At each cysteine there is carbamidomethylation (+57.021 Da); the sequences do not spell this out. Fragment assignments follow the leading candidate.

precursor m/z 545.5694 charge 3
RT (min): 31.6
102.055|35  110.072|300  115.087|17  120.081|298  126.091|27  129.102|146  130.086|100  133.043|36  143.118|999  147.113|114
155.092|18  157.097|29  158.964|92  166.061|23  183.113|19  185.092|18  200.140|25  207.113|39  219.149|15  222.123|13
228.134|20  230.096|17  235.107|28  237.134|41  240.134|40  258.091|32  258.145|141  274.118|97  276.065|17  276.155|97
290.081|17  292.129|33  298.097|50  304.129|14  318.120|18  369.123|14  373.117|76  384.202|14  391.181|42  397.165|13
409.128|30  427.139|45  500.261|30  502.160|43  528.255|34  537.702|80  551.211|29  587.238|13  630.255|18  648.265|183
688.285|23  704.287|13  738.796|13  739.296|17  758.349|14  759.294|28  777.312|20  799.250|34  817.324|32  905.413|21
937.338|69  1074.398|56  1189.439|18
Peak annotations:
mz,ion
147.113,y1
276.155,y2
391.181,y3
551.211,y4
648.265,y5
777.312,y6
937.338,y7
1074.398,y8
537.702,y8 2+
587.238,y9 2+
704.287,y11 2+
228.134,b3
129.102,y1-H2O
130.086,y1-NH3
258.145,y2-H2O
630.255,y5-H2O
759.294,y6-H2O
143.118,a2
200.140,a3
207.113,SF-CO internal
230.096,PC-CO internal
235.107,SF internal
237.134,VH internal
258.091,PC internal
274.118,GSF-H2O internal
276.065,CD internal
290.081,CE internal
292.129,GSF internal
298.097,HC internal
373.117,PCD internal
384.202,FVH internal
397.165,VHC internal
409.128,HCE-H2O internal
427.139,HCE internal
502.160,EPCD internal
102.055,imm. E
110.072,imm. H
120.081,imm. F
133.043,imm. C(cam)
Leading candidate: GLGSFVHCEPCDEK
Confidence: 99%
PTMs: only the fixed ones; Theoretical neutral mass: 1633.6865 Da; Mass error: -0.1 ppm; Share of listed intensity explained: 85%; Backbone bonds with an ion: 10 of 13; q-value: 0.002; Taxon: Mus musculus; Measured neutral mass: 1633.686 Da; Order taken from the database: G1-G3, S4-F5

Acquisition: The sample was sourced from Mus musculus. Recorded for this sample: strain: CD1; material: plasma; extract: heparin-bound fraction; health: normal pancreas. The peptides come from proteins digested with trypsin. Measured on Q Exactive.